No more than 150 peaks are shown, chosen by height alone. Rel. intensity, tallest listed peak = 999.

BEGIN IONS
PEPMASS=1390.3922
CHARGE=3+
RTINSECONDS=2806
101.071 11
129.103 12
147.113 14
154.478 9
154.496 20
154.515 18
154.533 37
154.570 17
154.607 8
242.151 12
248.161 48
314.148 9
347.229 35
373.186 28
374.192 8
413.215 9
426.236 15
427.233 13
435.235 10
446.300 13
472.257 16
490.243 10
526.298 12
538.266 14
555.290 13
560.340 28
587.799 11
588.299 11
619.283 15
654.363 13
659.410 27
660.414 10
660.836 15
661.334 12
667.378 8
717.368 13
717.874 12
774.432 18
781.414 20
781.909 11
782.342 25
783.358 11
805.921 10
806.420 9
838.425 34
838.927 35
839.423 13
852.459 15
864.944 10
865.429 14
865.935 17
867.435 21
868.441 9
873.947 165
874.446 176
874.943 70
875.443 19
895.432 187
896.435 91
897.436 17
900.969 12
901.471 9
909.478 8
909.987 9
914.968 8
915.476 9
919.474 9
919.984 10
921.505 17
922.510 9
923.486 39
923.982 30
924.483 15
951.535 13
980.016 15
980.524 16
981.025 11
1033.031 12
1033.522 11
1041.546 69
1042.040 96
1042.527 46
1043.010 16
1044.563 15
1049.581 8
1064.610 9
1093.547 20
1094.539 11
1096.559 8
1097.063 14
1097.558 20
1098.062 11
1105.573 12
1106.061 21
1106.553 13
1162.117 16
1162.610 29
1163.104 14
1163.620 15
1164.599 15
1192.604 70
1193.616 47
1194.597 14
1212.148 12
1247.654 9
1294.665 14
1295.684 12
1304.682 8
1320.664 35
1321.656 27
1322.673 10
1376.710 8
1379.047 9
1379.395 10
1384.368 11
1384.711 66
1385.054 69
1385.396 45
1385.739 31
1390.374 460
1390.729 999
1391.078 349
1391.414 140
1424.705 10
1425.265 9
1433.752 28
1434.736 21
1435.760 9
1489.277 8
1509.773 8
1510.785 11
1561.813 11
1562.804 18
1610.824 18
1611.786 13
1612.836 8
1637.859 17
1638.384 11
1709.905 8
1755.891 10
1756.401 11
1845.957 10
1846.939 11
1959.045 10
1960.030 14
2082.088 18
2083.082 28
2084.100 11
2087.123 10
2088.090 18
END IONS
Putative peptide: RGFEEYLPTVQLQNAVLQ(+0.98)PFQVTNTMNKFDVNVVTK
Est. probability: 75%
Competing matches: RGFEEYLPTVQLQNAVLQPFQ(+0.98)VTNTMNKFDVNVVTK (prob. 15%)
Localization is not certain.
Organism: Akkermansia muciniphila
Neutral mass: 4168.155 Da
Assignments (first sequence):
ion	m/z
Imm-Q	101.071
y1-H2O	129.103
y1	147.113
int QL	242.151
y2	248.161
int QNA	314.148
y3	347.229
int PFQ	373.186
int PFQ M+1	374.192
int QNAV	413.215
int PTVQ	426.236
int LQNA	427.233
y4	446.300
int PFQV	472.257
b4	490.243
b9-H2O^2	538.266
y5	560.340
b10-H2O^2	587.799
b10-NH3^2	588.299
b5	619.283
y6	659.410
y6 M+1	660.414
b11^2	660.836
b11^2 M+1	661.334
int PTVQLQ	667.378
b12^2	717.368
b12^2 M+1	717.874
y7	774.432
b13^2	781.414
b13^2 M+1	781.909
b6	782.342
y14^2	805.921
y14^2 M+1	806.420
b14^2	838.425
b14^2 M+1	838.927
b14^2 M+2	839.423
b15-H2O^2	864.944
b15-NH3^2	865.429
b15-NH3^2 M+1	865.935
a7	867.435
a7 M+1	868.441
b15^2	873.947
b15^2 M+1	874.446
b15^2 M+2	874.943
b15^2 M+3	875.443
b7	895.432
b7 M+1	896.435
b7 M+2	897.436
b16-NH3^2	914.968
b16-NH3^2 M+1	915.476
y16^2	919.474
y16^2 M+1	919.984
y8	921.505
y8 M+1	922.510
b16^2	923.486
b16^2 M+1	923.982
b16^2 M+2	924.483
b17^2	980.016
b17^2 M+1	980.524
b17^2 M+2	981.025
y18-NH3^2	1033.031
y18^2	1041.546
y18^2 M+1	1042.040
b18^2	1044.563
b9	1093.547
y19-H2O^2	1097.063
y19-H2O^2 M+1	1097.558
y19-H2O^2 M+2	1098.062
y19^2	1106.061
y19^2 M+1	1106.553
y20^2	1162.610
y20^2 M+1	1163.104
b10	1192.604
b10 M+1	1193.616
y21^2	1212.148
y22^2	1247.654
y11	1294.665
y23-H2O^2	1295.684
y23^2	1304.682
b11	1320.664
b11 M+1	1321.656
p-H2O^3	1384.368
p-NH3^3	1384.711
p-NH3^3 M+1	1385.054
p-NH3^3 M+2	1385.396
p-NH3^3 M+3	1385.739
y25^2	1425.265
b12	1433.752
y26^2	1489.277
y13	1509.773
y13 M+1	1510.785
b13	1561.813
b13 M+1	1562.804
y14	1610.824
y29^2	1637.859
y15	1709.905
b30^2	1755.891
b30^2 M+1	1756.401
b16	1845.957
b17	1959.045
y18	2082.088
y18 M+1	2083.082
y18 M+2	2084.100
b18	2088.090

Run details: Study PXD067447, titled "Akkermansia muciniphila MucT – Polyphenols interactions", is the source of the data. Source species: Akkermansia muciniphila ATCC BAA-835. Sample conditions: strain: MucT (ATCC BAA-835); material: cells; medium: basal medium; treatment: vehicle control; time: 21 h. Proteins were proteolysed with trypsin. Which instrument and fragmentation? Orbitrap Exploris 480 and HCD.